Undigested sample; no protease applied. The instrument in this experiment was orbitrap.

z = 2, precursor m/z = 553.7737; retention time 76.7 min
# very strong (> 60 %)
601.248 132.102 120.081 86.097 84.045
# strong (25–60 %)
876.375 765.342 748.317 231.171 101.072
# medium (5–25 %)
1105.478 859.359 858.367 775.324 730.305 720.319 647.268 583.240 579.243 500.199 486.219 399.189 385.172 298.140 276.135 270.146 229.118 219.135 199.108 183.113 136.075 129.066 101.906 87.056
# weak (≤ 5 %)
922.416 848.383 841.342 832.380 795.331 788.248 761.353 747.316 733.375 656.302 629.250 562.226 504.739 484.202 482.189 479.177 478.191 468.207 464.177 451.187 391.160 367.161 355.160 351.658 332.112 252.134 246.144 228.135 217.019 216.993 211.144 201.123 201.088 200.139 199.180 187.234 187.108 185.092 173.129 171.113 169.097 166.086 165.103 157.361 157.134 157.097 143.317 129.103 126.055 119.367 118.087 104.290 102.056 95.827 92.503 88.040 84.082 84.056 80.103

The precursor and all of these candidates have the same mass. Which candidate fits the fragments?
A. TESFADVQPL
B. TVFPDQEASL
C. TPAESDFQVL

C - TPAESDFQVL. Number of matched b and y ions: 1 for A, 3 for B and 9 for C.

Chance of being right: 0.99
Peak annotations: imm. E-H2O (84.045); imm. L/I (86.097); imm. D (88.040); imm. Q (101.072); imm. E (102.056); imm. F (120.081); y(1) (132.102); int PA (169.097); a(2) (171.113); b(2) (199.108); int QV-CO (200.139); int AE (201.088); int QV (228.135); y(2) (231.171); b(3)-H2O (252.134); b(3) (270.146); int FQ (276.135); int PAE (298.140); int ESD (332.112); int PAES (385.172); int DFQ (391.160); b(4) (399.189); b(5)-H2O (468.207); int SDFQ (478.191); int ESDF (479.177); b(5) (486.219); int PAESD (500.199); b(6)-H2O (583.240); b(6) (601.248); int PAESDF (647.268); a(7) (720.319); b(7)-H2O (730.305); b(7) (748.317); a(8) (848.383); b(8)-H2O (858.367); b(8) (876.375)